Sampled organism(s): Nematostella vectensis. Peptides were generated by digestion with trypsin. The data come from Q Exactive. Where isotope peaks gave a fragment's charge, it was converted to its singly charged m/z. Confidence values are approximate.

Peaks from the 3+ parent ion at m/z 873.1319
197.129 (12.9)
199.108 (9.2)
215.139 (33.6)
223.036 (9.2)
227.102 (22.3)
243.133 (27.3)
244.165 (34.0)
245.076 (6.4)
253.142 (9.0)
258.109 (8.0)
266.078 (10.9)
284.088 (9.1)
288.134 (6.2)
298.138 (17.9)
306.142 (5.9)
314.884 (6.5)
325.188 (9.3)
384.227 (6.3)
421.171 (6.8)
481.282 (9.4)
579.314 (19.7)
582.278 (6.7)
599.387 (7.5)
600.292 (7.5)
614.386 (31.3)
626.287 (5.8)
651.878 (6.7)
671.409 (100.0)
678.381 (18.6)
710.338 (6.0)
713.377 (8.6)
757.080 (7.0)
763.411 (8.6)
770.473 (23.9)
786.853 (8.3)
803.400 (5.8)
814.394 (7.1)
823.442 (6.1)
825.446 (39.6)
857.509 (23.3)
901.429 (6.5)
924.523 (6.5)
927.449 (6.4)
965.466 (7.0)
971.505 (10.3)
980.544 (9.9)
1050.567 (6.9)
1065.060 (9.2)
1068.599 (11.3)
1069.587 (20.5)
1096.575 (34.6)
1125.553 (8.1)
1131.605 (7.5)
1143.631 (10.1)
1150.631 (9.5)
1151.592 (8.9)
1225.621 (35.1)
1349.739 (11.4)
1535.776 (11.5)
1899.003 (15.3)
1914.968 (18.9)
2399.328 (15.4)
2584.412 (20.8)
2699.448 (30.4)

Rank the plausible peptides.
ELLDEIKNLPVQEGDVFVATYPK
Probability correct: 99%
Could also be: n/a

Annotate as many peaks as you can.
244.165 [y2] | 579.314 [y5] | 678.381 [y6] | 825.446 [y7] | 924.523 [y8] | 1096.575 [y10] | 1225.621 [y11] | 1131.605 [y20^2+] | 243.133 [b2] | 600.292 [b5] | 713.377 [b6] | 1068.599 [b9] | 1065.060 [y19-H2O^2+] | 582.278 [b5-H2O] | 823.442 [b7-H2O] | 1050.567 [b9-H2O] | 215.139 [a2] | 325.188 [int. NLP]